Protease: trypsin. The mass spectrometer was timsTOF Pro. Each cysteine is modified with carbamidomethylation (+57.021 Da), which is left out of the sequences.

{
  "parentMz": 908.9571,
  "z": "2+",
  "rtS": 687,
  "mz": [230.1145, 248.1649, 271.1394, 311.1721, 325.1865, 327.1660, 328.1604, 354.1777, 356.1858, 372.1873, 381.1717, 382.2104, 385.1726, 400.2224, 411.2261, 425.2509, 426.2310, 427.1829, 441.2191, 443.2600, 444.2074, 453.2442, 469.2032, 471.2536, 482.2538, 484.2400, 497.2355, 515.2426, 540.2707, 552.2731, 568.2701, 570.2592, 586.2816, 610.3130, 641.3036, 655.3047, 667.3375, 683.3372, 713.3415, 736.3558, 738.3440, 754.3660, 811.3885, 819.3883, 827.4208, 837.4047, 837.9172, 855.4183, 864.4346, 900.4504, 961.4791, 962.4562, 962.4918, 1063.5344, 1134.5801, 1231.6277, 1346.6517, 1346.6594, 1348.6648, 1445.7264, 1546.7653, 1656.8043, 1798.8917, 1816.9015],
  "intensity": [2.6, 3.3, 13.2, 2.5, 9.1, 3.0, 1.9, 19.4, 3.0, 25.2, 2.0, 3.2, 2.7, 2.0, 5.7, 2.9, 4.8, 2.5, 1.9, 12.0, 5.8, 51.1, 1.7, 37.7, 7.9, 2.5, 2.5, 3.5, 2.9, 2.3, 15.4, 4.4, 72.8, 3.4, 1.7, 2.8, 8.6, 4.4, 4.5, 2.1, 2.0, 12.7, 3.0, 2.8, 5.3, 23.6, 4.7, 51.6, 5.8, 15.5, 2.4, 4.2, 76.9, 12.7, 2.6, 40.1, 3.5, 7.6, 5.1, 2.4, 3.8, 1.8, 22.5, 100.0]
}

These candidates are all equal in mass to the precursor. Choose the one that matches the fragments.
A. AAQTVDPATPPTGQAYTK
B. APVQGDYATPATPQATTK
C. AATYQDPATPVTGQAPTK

Answer A: AAQTVDPATPPTGQAYTK. Matched b and y ions stand at 20 for A, 3 for B and 2 for C.

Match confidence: confident, 99%
Ions assigned:
y2 248.16
y3 411.23
y4 482.25
y5 610.31
y6 667.34
y9 962.49
y10 1063.53
y11 1134.58
y12 1231.63
y13 1346.66
y14 1445.73
y15 1546.77
y16^2+ 837.92
b3 271.14
b4 372.19
b5 471.25
b6 586.28
b7 683.34
b8 754.37
b9 855.42
y16-H2O 1656.80
y17-H2O^2+ 864.43
b4-H2O 354.18
b5-H2O 453.24
b6-H2O 568.27
b8-H2O 736.36
b9-H2O 837.40
a5 443.26
a9 827.42
parent-NH3^2+ 900.45
parent 1816.90
internal-QT 230.11
internal-DPAT 385.17
internal-QTVD 444.21
internal-PPTGQA 552.27